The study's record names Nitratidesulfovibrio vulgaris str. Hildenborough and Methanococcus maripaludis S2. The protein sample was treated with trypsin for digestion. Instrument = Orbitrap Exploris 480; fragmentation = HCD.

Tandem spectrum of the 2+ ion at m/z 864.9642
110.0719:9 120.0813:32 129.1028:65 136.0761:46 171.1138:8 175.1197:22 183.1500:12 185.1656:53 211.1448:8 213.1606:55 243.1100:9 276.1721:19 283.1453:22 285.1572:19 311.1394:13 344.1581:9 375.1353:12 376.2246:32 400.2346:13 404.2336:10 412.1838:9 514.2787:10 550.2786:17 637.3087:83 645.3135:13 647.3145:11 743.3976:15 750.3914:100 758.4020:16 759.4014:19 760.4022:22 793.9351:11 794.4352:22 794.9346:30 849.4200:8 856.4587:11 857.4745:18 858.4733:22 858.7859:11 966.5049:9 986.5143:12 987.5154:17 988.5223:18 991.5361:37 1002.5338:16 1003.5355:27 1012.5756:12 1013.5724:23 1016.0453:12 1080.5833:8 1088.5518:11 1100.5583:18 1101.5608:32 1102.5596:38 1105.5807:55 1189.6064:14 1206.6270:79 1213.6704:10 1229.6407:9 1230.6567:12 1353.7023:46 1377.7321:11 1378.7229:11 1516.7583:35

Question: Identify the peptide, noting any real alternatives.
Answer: VIYFTNQIISNNFR (almost certain, 99%)

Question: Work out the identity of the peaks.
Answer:
120.0813	imm F
136.0761	imm Y
175.1197	y1
185.1656	a2
213.1606	b2
243.1100	internal NQ
283.1453	internal YF-28
311.1394	internal YF
344.1581	internal TNQ
376.2246	b3
550.2786	y4
637.3087	y5
750.3914	y6
849.4200	b7-17
991.5361	y8
1088.5518	y9-17
1105.5807	y9
1189.6064	y10-17
1206.6270	y10
1353.7023	y11
1516.7583	y12

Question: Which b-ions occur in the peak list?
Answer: b2 and b3.

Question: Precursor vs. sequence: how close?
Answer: Using the theoretical m/z of 864.9570, one obtains an error of +8.3 ppm.

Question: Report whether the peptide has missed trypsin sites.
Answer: None.